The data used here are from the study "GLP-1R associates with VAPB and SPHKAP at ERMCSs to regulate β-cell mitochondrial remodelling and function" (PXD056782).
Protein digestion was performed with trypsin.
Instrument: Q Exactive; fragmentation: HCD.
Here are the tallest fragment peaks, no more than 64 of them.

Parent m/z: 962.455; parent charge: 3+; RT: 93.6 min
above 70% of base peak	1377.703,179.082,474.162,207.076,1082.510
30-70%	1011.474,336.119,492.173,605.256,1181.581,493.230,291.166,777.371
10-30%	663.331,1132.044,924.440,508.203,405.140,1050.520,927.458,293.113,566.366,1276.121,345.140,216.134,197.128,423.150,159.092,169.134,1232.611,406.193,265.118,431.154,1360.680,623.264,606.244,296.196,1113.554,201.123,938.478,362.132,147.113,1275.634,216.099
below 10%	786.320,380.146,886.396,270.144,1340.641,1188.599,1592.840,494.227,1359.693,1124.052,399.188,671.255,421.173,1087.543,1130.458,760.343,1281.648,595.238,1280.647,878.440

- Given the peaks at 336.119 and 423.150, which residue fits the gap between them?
  The peaks are 87.031 apart, matching serine (S) with residue mass 87.032.

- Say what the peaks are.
  147.113	y1
169.134	internal PV-CO
179.082	a1
197.128	internal PV
201.123	internal SL
207.076	b1
216.099	internal SQ
216.134	y2-H2O
265.118	internal EY-CO
291.166	y3
293.113	internal EY
296.196	internal PVV
336.119	b2
345.140	internal SQE
362.132	internal EYS-H2O
380.146	internal EYS
405.140	b3-H2O
406.193	y4
421.173	internal QEY
423.150	b3
492.173	b4-H2O
493.230	y5
508.203	internal YSQE
605.256	b5-H2O
623.264	b5
663.331	y7
760.343	y8-NH3
777.371	y8
786.320	b6
878.440	y17++
924.440	y9
1011.474	y10
1050.520	y20++
1082.510	y11
1130.458	b9
1132.044	y21++
1181.581	y12
1188.599	y22++
1275.634	y24++
1280.647	y13
1281.648	y13 M+1
1359.693	y14-H2O
1360.680	y14-NH3
1377.703	y14
1592.840	y16

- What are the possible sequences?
  (carb)-YESSLYSQEYSKPVVASFNGLSDGSK (prob. 0.90)

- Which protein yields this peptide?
  Microtubule-associated protein 1B (Map1b, P15205), residues 1159 to 1184.

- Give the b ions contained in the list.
  b1, b2, b3, b5, b6 and b9.

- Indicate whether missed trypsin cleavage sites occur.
  There are none.